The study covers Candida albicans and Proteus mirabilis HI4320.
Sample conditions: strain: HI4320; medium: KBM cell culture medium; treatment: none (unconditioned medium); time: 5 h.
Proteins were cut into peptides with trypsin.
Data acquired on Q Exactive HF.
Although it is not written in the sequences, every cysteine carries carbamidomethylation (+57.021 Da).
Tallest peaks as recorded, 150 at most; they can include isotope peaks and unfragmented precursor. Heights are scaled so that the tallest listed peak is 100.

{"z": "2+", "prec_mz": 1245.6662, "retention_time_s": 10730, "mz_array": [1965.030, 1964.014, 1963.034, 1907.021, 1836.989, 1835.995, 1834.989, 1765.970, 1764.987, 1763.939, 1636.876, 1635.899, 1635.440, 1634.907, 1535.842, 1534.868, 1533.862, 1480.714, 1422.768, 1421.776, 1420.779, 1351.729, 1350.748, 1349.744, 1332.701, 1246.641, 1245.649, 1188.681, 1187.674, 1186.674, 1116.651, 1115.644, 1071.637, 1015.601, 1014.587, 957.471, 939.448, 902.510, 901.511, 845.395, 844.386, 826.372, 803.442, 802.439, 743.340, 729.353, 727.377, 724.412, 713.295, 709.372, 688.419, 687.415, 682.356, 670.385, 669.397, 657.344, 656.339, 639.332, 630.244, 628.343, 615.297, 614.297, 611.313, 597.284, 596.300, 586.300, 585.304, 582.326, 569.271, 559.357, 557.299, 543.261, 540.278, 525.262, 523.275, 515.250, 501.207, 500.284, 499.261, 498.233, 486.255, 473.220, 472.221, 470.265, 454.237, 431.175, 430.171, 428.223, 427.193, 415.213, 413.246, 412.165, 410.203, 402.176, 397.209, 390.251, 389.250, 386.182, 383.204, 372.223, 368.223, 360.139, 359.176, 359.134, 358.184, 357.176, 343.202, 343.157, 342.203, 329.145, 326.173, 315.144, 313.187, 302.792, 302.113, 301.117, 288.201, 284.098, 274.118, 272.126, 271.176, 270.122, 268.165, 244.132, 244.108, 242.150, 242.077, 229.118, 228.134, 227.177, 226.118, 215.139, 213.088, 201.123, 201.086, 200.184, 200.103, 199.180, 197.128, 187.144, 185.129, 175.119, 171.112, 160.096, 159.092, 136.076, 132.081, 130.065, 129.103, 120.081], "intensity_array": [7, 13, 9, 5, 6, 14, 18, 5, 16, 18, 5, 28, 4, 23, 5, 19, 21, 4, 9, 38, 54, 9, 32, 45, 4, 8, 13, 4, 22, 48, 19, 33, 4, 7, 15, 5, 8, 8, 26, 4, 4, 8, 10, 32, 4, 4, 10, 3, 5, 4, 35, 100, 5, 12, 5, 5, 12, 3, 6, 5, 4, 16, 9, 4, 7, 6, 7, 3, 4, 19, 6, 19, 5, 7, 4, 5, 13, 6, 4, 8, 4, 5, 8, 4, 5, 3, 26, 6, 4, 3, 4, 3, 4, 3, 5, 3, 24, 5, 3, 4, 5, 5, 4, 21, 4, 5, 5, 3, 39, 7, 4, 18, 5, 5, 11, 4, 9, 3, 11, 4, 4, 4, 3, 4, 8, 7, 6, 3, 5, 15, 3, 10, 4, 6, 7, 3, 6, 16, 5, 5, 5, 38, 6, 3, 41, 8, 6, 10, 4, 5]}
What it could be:
1. LLDWGAAETLAYATLVDQGITIR: 0.99
Modifications: none
Theoretical neutral mass: 2489.3166 Da
Error: +0.5 ppm
Share of listed intensity explained: 73%
Bond coverage: 20 of 22
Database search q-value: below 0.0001
Protein: 2-oxoglutarate dehydrogenase E1 component (sucA, B4ESQ9)
Neutral mass: 2489.318 Da
Stretches of unproven order: G19-I20
Peak annotations:
136.076: imm Y
159.092: imm W
160.096: imm W M+1
171.112: internal GI
175.119: y1
185.129: internal LA
187.144: internal TL-28
197.128: internal TL-18
199.180: a2
200.103: internal GAA
200.184: a2 M+1
201.086: internal AE
201.123: internal LD-28
215.139: internal TL
227.177: b2
229.118: internal LD
244.108: internal WG
271.176: y2-17
272.126: internal AAE
274.118: internal DW-28
288.201: y2
302.113: internal DW
315.144: internal WGA
329.145: internal GAAE
342.203: b3
359.134: internal DWG
360.139: internal DWG M+1
372.223: y3-17
386.182: internal WGAA
389.250: y3
390.251: y3 M+1
430.171: internal DWGA
431.175: internal DWGA M+1
472.221: internal LDWG
473.220: internal LDWG M+1
559.357: y5
585.304: b5
628.343: a6
656.339: b6
657.344: b6 M+1
669.397: y6-18
670.385: y6-17
687.415: y6
688.419: y6 M+1
709.372: b7-18
727.377: b7
802.439: y7
803.442: y7 M+1
901.511: y8
902.510: y8 M+1
939.448: b9-18
957.471: b9
1014.587: y9
1115.644: y10
1116.651: y10 M+1
1186.674: y11
1187.674: y11 M+1
1188.681: y11 M+2
1332.701: y12-17
1349.744: y12
1350.748: y12 M+1
1420.779: y13
1421.776: y13 M+1
1422.768: y13 M+2
1533.862: y14
1534.868: y14 M+1
1634.907: y15
1635.899: y15 M+1
1763.939: y16
1834.989: y17
1835.995: y17 M+1
1836.989: y17 M+2
1963.034: y19